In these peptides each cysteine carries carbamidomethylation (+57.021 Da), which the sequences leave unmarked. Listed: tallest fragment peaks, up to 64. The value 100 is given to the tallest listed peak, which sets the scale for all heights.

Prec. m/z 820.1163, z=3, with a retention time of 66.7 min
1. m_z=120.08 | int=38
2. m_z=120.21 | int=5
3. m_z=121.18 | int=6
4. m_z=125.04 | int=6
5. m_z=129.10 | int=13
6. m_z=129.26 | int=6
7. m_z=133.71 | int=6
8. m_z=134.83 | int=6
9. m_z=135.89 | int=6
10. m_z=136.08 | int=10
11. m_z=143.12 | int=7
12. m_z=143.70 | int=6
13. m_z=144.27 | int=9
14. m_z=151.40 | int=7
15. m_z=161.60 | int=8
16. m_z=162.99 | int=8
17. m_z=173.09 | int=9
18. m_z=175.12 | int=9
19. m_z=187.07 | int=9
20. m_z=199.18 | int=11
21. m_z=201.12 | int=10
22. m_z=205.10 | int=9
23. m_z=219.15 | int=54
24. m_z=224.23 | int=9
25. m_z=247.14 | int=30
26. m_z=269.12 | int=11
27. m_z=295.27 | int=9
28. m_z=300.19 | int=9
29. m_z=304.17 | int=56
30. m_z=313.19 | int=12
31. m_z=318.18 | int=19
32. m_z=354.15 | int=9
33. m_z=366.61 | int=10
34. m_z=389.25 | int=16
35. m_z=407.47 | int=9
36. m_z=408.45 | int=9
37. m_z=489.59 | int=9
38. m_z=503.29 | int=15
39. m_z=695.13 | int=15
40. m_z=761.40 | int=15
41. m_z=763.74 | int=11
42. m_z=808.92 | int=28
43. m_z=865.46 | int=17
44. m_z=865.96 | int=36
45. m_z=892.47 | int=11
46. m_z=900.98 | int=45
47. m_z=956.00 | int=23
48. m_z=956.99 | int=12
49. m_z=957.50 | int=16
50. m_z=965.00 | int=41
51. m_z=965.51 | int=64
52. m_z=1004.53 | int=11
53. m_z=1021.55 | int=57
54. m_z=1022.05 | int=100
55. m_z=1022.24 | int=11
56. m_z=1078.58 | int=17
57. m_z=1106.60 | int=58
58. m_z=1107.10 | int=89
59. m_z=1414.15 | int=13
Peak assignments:
- 175.12: y_1 +R
- 503.29: y_4 +LSQ
- 808.92: y_14 2+
- 865.46: y_15 2+ +L
- 900.98: y_16 2+ +A
- 965.00: y_17 2+ +Q
- 1021.55: y_18 2+ +L
- 1106.60: y_20 2+ +GI
- 247.14: b_2 +VF
- 304.17: b_3 +G
- 1078.58: b_20 2+
- 892.47: y_16-NH3 2+
- 956.00: y_17-H2O 2+
- 219.15: a_2
- 187.07: int. GE
- 201.12: int. LS
- 205.10: int. FG
- 313.19: int. LQA
- 318.18: int. FGI
- 120.08: imm(F)
- 865.96: y_15 2+ 13C
- 965.51: y_17 2+ 13C
- 1022.05: y_18 2+ 13C
- 1107.10: y_20 2+ 13C
Suggested sequence: VFGILQALGEEREIGITELSQR
Confidence: 0.90
Molecular formula: C108H180N30O35
Theoretical neutral mass: 2457.3227 Da
Protein match: HTH-type transcriptional regulator KdgR (kdgR, P76268)
Protein's organism: Escherichia coli
Residues the ladder does not order: V1-F2, G9-E18, L19-S20

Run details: The sample under study is from Escherichia coli. Protein cleavage by trypsin. Analysis was carried out on Q Exactive.